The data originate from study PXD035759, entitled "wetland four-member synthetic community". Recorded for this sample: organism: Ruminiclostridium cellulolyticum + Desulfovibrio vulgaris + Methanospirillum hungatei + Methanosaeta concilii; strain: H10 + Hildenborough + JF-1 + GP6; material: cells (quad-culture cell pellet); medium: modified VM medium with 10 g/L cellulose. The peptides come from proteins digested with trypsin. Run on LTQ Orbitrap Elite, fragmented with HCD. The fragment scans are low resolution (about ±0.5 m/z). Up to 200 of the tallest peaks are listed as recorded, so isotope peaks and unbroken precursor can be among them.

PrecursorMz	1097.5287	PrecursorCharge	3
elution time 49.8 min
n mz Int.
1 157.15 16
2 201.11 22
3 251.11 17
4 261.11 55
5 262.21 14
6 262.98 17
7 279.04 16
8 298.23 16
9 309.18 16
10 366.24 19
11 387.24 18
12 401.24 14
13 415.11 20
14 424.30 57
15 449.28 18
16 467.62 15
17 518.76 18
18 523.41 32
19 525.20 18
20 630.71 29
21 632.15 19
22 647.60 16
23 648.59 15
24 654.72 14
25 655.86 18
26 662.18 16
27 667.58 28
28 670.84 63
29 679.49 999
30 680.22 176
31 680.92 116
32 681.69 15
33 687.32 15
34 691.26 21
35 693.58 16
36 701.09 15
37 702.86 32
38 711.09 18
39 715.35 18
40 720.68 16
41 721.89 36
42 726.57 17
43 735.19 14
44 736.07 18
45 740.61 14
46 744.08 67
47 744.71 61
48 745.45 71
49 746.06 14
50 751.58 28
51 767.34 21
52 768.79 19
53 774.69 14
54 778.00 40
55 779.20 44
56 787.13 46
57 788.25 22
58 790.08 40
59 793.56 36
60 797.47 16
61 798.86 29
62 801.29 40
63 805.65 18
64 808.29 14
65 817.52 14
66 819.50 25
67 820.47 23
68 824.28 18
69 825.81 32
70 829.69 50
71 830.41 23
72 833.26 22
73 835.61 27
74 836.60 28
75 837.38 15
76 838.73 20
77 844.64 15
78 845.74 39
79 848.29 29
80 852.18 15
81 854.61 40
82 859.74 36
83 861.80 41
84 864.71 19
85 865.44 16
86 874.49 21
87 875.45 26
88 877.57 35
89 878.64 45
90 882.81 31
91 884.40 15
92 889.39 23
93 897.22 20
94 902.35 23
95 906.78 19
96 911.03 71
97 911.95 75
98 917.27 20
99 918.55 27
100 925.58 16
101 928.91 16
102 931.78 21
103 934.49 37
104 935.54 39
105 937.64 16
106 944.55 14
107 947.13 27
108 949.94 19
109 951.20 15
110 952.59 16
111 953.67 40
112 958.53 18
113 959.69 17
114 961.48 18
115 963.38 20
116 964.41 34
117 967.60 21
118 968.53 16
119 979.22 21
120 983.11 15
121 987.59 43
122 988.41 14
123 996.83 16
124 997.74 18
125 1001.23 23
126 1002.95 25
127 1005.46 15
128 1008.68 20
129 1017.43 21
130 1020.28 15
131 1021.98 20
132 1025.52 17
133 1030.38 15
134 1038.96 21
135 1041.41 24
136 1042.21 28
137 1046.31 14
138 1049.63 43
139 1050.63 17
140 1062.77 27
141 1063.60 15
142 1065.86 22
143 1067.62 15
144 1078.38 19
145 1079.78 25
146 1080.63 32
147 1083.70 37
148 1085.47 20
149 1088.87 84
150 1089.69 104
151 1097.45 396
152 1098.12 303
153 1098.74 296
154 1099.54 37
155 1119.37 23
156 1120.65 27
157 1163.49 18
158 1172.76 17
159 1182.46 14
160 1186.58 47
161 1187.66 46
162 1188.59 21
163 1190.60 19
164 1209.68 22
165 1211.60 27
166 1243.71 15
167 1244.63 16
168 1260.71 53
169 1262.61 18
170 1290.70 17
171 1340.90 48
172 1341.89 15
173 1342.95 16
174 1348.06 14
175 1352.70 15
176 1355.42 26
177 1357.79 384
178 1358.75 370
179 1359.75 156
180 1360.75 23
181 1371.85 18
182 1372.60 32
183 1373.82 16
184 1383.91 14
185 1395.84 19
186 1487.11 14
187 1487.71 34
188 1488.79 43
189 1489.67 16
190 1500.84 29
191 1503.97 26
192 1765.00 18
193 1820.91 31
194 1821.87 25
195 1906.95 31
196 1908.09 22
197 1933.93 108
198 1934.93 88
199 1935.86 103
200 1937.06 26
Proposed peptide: YDFVQDRYVGEDIYGIPPNGNGQGIVYNK, high, 90%
Monoisotopic mass: 3289.5680 Da; Error: -1.1 ppm; Explained intensity: 30%
Assignments: 424.30 y3, 523.41 y4, 679.49 y13^2, 878.64 y8, 911.03 b15^2, 967.60 b16^2, 1049.63 y10, 1050.63 y10 M+1, 1186.58 b9, 1260.71 y12, 1357.79 y13, 1358.75 y13 M+1, 1372.60 b11, 1487.71 b12, 1820.91 b15, 1821.87 b15 M+1, 1933.93 b16, 1934.93 b16 M+1